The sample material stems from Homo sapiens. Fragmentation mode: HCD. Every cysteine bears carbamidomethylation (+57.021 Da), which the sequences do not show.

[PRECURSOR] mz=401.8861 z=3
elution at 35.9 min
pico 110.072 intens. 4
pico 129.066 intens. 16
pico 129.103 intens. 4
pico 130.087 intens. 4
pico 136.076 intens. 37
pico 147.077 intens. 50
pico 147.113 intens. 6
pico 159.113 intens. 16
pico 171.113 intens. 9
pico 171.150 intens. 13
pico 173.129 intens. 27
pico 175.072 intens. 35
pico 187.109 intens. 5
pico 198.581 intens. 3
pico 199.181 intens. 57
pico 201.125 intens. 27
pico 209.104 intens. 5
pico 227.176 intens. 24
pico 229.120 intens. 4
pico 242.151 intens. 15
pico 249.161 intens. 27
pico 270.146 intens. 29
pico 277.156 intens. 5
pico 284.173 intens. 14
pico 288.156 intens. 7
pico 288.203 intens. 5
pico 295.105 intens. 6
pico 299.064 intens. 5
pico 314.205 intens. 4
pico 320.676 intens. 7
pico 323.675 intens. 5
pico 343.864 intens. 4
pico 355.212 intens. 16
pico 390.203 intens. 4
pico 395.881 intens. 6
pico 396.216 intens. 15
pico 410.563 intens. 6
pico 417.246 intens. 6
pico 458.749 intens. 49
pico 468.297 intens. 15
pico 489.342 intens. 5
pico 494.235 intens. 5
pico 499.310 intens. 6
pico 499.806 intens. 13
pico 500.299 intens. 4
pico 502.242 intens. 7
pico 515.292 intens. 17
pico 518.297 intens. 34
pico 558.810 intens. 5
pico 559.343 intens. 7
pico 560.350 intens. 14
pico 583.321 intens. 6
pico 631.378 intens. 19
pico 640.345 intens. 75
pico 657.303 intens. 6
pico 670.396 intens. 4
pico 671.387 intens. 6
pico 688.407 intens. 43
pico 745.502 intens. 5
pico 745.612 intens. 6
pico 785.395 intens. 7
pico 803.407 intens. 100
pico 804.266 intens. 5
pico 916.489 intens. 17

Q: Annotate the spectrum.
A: y7 (803.407), y6 (640.345), int. LL-CO (199.181), a2 (147.077), y8++ (458.749), imm(Y) (136.076), b2 (175.072), b3-H2O (270.146), int. LY-CO (249.161), int. SL-CO (173.129), int. SL (201.125), int. LL (227.176), y9++ (515.292), y8 (916.489), y3 (355.212), y4 (468.297), y2 (284.173), y6++ (320.676), b3 (288.156), y7-H2O (785.395), y1 (147.113), y5 (583.321), parent-H2O+++ (395.881), int. AH (209.104), y10++ (558.810), int. LY (277.156), y1-NH3 (130.087), y9+++ (343.864), int. DL (229.120), y1-H2O (129.103), imm(H) (110.072)

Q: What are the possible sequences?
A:
#1 SSLLYGDLAHK, probability 99%